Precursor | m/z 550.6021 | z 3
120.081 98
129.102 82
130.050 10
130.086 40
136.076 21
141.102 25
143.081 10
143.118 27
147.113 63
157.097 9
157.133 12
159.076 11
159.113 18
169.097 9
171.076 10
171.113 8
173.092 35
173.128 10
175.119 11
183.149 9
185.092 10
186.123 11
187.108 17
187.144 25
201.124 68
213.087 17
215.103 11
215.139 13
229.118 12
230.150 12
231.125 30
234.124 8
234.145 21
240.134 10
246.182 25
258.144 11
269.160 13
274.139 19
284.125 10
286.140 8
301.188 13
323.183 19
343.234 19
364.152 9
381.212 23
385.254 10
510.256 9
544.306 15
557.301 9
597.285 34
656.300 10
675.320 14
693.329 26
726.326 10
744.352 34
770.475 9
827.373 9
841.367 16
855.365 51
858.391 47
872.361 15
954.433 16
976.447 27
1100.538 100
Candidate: [Carbamidomethyl]-KHPDSSVNFAEFSK, probability 25% / K[Carbamidomethyl]HPDSSVNFAEFSK, probability 15%
Measured neutral mass: 1648.784 Da
Peak annotations for the leading candidate: immonium F (120.081), y1-H2O (129.102), y1-NH3 (130.086), y1 (147.113), b1 (186.123), y2 (234.145), int. SSV (274.139), b2 (323.183), int. EFS (364.152), y3 (381.212), y4 (510.256)

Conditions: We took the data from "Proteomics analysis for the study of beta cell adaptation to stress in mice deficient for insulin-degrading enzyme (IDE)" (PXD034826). The sample analysed here came from Mus musculus. Recorded for this sample: strain: NOD; material: pancreatic islets. Protease used: trypsin. Acquired on timsTOF. Peaks come from MaxQuant's processed lists, in which most multiply charged fragments are given as 1+.